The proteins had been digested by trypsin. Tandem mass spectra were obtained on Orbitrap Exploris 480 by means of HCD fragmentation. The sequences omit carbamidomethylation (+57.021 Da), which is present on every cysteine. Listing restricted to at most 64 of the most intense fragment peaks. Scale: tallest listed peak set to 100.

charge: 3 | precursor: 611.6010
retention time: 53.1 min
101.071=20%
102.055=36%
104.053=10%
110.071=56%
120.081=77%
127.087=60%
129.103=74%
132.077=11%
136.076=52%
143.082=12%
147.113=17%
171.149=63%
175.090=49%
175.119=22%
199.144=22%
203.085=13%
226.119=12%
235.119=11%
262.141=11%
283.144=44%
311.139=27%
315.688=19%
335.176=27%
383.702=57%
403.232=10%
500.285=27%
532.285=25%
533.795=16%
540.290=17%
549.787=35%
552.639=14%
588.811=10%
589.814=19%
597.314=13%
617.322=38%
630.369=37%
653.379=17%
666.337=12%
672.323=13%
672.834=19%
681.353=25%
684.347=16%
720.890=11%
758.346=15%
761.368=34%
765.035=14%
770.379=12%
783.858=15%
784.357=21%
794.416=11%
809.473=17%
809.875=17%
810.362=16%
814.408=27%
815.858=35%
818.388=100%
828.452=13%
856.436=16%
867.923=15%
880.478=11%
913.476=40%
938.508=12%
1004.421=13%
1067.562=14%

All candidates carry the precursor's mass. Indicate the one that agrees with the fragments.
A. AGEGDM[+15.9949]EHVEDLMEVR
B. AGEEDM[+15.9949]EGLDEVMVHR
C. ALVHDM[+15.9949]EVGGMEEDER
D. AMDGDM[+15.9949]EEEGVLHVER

Answer: D (AMDGDM[+15.9949]EEEGVLHVER).

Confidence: near certain, 99%
Fragment matches: y1 = 175.119 | y3 = 403.232 | y4 = 540.290 | y5 = 653.379 | y7 = 809.473 | y8 = 938.508 | y9 = 1067.562 | y11^2 = 672.323 | y13^2 = 758.346 | y14^2 = 815.858 | b2 = 203.085 | y4-NH3^2 = 262.141 | y14-CH4SO^2 = 783.858 | a2 = 175.090 | immonium E = 102.055 | immonium M = 104.053 | immonium H = 110.071 | y14-CH4SO^2 M+1 = 784.357